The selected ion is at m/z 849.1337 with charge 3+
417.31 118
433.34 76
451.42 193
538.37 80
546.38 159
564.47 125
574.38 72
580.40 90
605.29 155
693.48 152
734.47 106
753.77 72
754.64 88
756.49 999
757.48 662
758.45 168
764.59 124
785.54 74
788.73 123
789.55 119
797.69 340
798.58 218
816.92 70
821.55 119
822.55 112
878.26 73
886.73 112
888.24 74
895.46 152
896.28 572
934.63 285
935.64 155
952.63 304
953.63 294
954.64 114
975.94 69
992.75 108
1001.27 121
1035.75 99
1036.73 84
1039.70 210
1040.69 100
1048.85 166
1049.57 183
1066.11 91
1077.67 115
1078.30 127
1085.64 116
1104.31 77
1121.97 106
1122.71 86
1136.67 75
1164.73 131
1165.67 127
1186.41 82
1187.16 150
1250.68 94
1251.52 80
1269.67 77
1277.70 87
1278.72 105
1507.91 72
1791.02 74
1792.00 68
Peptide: [+304.2054]-QFIAGLTELNDSPVPLELER, probability 99%
Calculated mass: 2544.3742 Da; Explained intensity: 42%; Bonds covered: 16 of 19; Measured neutral mass: 2544.379 Da
Peak labels:
- y3 +LER, 417.31
- y4 +E, 546.38
- y6 +PL, 756.49
- y8 +PV, 952.63
- y9 +S, 1039.70
- b1 +[+304.2054]-Q, 433.34
- b2 +F, 580.40
- b3 +I, 693.48
- b4 +A, 764.59
- b5 +G, 821.55
- b6 +L, 934.63
- b7 +T, 1035.75
- b8 +E, 1164.73
- b9 +L, 1277.70
- b12²⁺ +NDS, 797.69
- b14²⁺ +PV, 895.46
- b18²⁺, 1121.97
- b19²⁺ +E, 1186.41
- y11-H2O, 1250.68
- b12-H2O²⁺, 788.73
- b14-H2O²⁺, 886.73
- y9 iso1, 1040.69
- y11-H2O iso1, 1251.52

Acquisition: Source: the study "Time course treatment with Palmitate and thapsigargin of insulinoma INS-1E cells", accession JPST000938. Sample species: Rattus rattus. The sample: material: INS-1E insulinoma cells; strain: INS-1E. Proteins were digested with trypsin. MS/MS on LTQ Orbitrap Velos, fragmentation by CID. Fragment masses are of low resolution, good to about 0.5 m/z.